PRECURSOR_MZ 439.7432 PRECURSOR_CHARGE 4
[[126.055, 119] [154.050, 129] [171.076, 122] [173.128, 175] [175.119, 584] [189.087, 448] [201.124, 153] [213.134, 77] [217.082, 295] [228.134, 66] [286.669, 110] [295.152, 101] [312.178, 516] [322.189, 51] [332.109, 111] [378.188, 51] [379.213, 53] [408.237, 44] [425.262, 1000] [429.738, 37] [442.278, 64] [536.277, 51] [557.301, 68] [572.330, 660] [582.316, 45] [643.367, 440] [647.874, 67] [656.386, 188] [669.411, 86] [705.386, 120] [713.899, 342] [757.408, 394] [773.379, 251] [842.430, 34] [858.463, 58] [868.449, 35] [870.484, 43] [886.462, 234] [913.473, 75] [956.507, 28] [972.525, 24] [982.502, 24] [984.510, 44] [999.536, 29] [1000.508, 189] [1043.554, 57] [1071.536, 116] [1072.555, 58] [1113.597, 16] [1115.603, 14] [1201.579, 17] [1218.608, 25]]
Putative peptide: ISEDLRATLNAFLHR (0.99)
PTMs: none | Mass error: +0.5 ppm | Explained intensity: 80%
Peak labels: a2 173.128, y1 175.119, int(SE-CO) 189.087, b2 201.124, y3^2+ 213.134, int(SE) 217.082, int(LN) 228.134, y4^2+ 286.669, y2-NH3 295.152, y2 312.178, y5^2+ 322.189, int(SED) 332.109, y6^2+ 379.213, y3-NH3 408.237, y3 425.262, int(LRAT) 442.278, b10^2+ 557.301, y4 572.330, y5 643.367, y11-NH3^2+ 647.874, y11^2+ 656.386, y12-NH3^2+ 705.386, y12^2+ 713.899, y6 757.408, a8 858.463, b8-H2O 868.449, b8 886.462, b9 999.536, b10 1113.597

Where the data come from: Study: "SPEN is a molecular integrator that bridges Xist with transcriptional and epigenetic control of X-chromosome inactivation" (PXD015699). The biological source of the sample is Mus musculus. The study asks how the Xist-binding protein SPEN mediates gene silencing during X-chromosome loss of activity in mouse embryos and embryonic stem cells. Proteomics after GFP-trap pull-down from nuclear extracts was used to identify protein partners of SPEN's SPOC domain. Recorded for this sample: material: nuclear extract; extract: GFP-trap immunoprecipitate. Enzyme used for proteolysis: trypsin. Instrument and fragmentation method: Q Exactive HF-X, HCD.